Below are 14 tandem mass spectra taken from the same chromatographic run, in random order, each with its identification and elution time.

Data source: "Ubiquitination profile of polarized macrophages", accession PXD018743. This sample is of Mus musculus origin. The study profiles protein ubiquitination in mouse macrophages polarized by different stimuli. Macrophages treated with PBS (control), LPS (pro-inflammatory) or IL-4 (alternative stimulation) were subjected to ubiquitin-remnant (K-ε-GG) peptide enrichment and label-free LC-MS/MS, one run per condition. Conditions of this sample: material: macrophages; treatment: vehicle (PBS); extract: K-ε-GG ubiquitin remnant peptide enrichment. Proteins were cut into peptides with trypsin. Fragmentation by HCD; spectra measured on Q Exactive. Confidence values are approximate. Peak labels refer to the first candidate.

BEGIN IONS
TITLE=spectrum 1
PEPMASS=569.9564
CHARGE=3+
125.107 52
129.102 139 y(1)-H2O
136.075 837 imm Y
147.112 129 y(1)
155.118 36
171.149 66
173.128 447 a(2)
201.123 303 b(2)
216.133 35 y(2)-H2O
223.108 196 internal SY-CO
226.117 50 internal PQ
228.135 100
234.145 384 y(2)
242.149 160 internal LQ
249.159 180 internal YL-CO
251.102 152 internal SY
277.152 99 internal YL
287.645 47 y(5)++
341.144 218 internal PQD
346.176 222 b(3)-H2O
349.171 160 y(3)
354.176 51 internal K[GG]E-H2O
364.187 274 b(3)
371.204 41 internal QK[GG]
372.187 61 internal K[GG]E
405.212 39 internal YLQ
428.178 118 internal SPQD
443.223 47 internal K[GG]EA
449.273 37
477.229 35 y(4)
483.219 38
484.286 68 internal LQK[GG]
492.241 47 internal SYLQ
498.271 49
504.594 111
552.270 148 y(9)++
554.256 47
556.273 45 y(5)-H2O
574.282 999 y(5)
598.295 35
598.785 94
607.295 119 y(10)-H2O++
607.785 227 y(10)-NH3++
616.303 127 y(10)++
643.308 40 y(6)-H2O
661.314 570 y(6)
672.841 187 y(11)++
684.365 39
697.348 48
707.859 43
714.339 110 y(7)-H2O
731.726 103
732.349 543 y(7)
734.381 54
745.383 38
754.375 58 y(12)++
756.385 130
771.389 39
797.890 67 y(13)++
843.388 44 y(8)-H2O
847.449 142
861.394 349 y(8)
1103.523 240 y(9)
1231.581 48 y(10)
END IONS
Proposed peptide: LSYLQK[GG]EASPQDSK
ID confidence: 99%
Retention time: 35.9 min

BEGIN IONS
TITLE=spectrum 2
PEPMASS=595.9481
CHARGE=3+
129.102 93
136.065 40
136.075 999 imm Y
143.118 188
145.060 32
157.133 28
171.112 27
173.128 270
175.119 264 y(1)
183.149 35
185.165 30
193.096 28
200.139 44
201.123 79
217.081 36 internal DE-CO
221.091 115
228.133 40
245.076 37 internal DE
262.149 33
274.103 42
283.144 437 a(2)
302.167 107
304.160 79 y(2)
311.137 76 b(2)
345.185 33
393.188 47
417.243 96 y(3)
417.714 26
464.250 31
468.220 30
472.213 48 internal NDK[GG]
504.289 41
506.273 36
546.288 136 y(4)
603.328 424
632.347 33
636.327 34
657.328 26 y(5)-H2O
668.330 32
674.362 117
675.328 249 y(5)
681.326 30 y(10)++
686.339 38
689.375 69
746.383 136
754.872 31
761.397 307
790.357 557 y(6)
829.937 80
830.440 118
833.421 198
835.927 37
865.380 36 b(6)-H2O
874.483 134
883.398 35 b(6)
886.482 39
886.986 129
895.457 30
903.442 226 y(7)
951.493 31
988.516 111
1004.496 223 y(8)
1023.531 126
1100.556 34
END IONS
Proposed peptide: YFNDK[GG]TIDEELER
ID confidence: 99%
Retention time: 53.7 min

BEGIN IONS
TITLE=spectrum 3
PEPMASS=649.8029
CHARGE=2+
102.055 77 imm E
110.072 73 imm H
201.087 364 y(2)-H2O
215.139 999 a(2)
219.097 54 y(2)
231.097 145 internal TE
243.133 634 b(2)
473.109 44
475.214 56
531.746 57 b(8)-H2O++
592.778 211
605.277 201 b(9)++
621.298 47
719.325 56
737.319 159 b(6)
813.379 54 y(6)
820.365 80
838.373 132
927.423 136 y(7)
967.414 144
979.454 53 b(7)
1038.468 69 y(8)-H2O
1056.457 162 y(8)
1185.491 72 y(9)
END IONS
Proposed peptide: LEENNHK[GG]TEA
ID confidence: 99%
Retention time: 17.3 min

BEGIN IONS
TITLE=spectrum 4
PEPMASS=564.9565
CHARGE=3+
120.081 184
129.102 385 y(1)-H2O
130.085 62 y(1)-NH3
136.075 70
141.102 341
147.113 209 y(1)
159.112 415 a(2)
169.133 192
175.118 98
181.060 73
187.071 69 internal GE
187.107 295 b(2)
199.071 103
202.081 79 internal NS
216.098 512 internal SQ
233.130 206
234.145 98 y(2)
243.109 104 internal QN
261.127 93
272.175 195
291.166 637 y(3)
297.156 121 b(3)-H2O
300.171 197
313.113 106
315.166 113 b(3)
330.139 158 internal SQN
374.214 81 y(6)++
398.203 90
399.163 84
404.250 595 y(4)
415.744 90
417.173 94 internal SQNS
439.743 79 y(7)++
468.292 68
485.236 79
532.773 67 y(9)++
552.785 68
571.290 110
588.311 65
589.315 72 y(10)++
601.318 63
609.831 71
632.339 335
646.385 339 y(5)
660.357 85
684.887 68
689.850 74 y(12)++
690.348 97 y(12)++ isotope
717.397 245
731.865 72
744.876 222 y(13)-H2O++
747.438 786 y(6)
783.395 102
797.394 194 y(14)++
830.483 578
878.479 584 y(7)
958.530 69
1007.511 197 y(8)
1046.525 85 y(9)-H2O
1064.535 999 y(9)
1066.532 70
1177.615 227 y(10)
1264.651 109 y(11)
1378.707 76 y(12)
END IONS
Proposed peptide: VSQNSLGEMTK[GG]LGSK
ID confidence: 99%
Retention time: 44.4 min

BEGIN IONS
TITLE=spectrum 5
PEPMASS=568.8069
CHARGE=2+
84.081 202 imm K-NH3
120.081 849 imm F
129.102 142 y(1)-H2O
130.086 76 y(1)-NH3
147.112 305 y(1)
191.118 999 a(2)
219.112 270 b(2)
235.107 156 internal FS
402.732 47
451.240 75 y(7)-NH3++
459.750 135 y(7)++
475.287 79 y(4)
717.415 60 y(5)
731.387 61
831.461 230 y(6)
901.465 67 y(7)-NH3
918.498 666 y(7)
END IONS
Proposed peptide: AFSNK[GG]QTVK
ID confidence: 99%
Retention time: 19.9 min

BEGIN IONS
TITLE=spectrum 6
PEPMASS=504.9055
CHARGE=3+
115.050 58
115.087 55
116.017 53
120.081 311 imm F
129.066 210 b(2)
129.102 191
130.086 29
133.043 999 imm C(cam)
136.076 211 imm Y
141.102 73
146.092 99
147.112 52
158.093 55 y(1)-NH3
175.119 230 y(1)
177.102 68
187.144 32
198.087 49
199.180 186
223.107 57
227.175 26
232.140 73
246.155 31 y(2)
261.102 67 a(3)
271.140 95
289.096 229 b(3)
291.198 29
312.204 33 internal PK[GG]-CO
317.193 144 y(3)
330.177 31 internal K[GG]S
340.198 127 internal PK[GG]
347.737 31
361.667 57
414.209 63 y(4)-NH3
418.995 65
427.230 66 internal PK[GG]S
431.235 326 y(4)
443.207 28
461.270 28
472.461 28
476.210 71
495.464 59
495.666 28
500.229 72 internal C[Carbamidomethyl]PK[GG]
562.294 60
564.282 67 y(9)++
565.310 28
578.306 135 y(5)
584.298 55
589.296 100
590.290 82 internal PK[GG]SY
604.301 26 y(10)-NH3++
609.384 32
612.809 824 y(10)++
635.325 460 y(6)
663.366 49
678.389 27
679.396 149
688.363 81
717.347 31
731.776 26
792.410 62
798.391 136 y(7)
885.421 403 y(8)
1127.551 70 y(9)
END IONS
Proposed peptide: GAC[Carbamidomethyl]PK[GG]SYGFNAAR
ID confidence: 99%
Retention time: 34.6 min

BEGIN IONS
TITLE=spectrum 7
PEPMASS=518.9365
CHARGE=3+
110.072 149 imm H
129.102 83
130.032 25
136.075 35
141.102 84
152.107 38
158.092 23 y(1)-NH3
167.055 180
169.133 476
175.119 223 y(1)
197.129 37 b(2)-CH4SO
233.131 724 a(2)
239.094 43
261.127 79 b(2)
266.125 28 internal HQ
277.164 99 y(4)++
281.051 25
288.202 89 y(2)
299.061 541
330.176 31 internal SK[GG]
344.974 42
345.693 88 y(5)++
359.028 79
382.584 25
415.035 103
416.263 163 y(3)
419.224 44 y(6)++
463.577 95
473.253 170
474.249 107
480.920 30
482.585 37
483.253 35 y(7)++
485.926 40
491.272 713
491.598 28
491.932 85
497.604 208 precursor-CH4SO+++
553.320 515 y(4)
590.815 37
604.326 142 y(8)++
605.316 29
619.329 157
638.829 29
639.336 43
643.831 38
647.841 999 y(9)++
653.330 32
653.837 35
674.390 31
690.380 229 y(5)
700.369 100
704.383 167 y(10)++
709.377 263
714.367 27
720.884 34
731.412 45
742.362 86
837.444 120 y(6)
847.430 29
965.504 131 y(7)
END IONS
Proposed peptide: M[Oxidation]ISK[GG]QFHHQLR
ID confidence: 99%
Retention time: 24.4 min

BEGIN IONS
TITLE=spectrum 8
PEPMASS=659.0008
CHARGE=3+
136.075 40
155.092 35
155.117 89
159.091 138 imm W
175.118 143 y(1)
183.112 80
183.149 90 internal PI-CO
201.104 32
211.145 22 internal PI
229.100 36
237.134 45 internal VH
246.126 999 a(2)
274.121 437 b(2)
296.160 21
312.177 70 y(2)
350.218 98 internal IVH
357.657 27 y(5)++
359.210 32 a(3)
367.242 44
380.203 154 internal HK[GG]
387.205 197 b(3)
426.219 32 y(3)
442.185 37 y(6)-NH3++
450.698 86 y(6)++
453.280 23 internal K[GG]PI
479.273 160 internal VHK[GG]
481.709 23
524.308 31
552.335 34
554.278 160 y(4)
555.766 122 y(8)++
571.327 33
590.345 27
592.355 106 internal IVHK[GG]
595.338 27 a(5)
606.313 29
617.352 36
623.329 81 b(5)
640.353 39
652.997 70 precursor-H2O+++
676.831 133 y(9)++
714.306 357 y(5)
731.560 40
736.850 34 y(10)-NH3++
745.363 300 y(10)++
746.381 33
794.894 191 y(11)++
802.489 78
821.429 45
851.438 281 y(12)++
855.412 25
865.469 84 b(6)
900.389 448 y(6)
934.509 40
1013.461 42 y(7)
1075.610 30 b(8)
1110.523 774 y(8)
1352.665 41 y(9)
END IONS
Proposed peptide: C[Carbamidomethyl]LIVHK[GG]PIWC[Carbamidomethyl]QNHR
ID confidence: 99%
Retention time: 41.5 min

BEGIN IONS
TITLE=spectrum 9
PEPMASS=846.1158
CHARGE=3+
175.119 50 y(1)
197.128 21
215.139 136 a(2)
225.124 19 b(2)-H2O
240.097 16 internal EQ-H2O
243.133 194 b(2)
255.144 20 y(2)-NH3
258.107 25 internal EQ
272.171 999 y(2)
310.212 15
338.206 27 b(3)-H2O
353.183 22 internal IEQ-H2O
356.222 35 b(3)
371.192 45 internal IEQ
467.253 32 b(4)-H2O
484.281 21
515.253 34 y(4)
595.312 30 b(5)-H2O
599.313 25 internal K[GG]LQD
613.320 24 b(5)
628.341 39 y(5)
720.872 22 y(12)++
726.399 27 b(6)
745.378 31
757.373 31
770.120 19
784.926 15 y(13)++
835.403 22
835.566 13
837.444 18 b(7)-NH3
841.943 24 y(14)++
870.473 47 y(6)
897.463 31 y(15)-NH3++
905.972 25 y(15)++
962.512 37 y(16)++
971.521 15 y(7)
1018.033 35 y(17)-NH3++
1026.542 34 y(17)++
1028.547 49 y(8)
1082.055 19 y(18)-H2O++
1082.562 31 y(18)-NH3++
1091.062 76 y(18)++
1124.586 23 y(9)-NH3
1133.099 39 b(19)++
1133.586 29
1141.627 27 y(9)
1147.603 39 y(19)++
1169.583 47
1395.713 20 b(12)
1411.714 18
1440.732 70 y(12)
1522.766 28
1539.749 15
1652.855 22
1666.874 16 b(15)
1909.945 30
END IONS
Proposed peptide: ELIEQLQNKPSDLGTK[GG]LQDPR
ID confidence: 99%
Retention time: 52.5 min

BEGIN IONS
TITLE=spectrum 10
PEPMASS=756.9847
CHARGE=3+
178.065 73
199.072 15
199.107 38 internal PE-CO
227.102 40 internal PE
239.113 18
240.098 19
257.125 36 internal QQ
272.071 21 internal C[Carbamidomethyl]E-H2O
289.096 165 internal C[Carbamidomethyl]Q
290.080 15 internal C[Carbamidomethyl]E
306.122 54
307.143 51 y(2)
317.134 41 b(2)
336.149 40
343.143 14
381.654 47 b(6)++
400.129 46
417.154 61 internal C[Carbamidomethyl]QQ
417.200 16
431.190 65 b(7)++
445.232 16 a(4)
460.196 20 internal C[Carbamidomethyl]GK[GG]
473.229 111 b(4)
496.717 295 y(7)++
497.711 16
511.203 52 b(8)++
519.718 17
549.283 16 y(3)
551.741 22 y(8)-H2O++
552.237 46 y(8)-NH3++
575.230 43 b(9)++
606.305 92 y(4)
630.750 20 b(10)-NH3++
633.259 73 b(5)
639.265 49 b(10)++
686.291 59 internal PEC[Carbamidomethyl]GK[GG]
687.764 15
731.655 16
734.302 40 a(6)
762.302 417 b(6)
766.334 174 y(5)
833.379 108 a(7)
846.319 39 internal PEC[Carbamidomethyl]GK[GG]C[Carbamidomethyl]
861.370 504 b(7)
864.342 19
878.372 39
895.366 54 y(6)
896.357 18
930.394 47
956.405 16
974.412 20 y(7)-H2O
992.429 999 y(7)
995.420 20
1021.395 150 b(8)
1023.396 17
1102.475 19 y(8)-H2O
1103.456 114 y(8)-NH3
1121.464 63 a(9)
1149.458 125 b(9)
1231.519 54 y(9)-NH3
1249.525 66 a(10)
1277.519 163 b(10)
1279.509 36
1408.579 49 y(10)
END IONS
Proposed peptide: RC[Carbamidomethyl]GVC[Carbamidomethyl]EVC[Carbamidomethyl]QQPEC[Carbamidomethyl]GK[GG]C[Carbamidomethyl]K
ID confidence: 99%
Retention time: 24.6 min

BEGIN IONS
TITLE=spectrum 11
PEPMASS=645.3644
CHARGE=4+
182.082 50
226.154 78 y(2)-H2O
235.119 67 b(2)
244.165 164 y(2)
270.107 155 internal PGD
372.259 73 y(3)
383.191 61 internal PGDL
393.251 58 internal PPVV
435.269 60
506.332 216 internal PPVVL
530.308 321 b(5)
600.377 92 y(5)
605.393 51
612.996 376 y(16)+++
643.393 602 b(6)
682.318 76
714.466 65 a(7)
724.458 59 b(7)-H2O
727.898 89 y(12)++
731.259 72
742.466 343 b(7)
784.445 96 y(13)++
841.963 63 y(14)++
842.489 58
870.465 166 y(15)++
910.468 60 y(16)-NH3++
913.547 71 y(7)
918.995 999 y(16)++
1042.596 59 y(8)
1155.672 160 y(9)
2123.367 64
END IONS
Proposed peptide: HPPVVLVPGDLGNQLEAK[GG]LDKPK
ID confidence: 98%
Retention time: 63.2 min

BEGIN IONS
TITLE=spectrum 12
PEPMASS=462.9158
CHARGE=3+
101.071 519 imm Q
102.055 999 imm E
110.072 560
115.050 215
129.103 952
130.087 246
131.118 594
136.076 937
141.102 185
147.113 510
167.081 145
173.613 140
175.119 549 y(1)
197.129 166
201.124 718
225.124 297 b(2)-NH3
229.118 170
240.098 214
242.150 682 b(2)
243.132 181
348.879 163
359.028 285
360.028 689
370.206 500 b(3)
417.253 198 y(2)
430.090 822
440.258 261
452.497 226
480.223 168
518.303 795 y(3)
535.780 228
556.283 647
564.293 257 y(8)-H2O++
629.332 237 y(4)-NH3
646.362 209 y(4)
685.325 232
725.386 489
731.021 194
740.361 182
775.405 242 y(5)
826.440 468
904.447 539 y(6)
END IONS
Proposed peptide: LQQLEEQTK[GG]R
ID confidence: 99%
Retention time: 26.3 min

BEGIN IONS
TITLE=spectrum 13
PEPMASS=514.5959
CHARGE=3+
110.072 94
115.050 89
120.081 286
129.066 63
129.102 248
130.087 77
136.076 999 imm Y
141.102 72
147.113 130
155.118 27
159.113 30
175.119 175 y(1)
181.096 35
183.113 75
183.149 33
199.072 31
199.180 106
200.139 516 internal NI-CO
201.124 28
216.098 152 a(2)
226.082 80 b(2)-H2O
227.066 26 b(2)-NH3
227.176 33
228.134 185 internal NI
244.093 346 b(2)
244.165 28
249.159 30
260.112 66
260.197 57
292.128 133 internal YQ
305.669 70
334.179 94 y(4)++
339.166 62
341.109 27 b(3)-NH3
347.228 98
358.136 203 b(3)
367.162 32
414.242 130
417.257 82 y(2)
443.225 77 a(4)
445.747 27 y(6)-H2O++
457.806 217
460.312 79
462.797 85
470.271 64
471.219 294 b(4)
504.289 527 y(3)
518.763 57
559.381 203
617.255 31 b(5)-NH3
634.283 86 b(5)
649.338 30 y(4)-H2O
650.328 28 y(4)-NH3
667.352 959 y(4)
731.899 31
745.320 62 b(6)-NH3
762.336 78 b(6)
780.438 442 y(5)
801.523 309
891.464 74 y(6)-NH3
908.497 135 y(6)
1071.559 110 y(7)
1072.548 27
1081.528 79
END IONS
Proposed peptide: NENIYQIYSK[GG]R
ID confidence: 99%
Retention time: 46.4 min

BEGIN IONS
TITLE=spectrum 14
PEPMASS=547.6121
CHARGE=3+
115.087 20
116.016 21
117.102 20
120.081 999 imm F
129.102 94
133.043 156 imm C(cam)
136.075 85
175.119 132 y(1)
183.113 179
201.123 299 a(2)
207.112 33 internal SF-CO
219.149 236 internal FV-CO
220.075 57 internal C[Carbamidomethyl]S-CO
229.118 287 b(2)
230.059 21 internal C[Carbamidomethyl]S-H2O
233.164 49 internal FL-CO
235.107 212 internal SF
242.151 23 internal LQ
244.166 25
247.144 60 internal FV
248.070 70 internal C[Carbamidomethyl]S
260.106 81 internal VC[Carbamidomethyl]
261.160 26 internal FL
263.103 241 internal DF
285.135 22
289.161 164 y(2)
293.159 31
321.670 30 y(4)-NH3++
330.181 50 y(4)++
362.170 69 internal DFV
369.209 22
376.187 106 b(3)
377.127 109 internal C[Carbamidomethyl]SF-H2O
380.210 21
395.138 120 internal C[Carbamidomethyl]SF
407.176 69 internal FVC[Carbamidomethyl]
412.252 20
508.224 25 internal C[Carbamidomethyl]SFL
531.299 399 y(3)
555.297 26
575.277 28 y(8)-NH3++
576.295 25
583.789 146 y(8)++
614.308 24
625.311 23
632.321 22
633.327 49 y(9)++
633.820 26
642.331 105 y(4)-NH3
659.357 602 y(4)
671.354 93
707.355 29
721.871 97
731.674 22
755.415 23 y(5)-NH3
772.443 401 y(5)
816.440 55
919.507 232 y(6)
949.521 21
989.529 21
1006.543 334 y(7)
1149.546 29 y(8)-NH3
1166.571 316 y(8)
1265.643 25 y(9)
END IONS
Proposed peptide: LDFVC[Carbamidomethyl]SFLQK[GG]NR
ID confidence: 99%
Retention time: 66.3 min